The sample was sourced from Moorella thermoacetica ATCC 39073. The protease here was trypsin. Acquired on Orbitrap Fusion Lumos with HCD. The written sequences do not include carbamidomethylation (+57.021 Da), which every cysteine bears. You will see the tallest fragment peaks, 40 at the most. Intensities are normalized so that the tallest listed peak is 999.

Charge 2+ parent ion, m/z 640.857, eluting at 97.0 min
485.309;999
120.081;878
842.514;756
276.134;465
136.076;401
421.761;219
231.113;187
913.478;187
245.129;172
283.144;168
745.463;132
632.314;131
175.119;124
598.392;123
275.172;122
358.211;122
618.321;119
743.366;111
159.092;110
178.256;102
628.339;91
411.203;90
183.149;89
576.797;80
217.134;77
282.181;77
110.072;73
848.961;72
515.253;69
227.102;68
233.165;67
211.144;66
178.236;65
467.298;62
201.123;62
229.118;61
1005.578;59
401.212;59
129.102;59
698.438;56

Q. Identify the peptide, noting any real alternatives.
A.
1) GAFYPFIPLAGK 99%

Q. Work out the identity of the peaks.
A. 120.08 immonium F, 129.10 y1-H2O, 136.08 immonium Y, 183.15 internal-IP-CO, 211.14 internal-IP, 217.13 internal-PF-CO, 245.13 internal-PF, 275.17 y3, 276.13 b3, 282.18 internal-PLA, 358.21 internal-PFI, 421.76 y8²⁺, 485.31 y5, 598.39 y6, 745.46 y7, 842.51 y8, 1005.58 y9
Probably mixed in: MHGYQGWFGLDINPER, 3+, precursor 640.63. Ions: 175.12 y1, 401.21 y3, 628.34 y5, 743.37 y6, 913.48 y8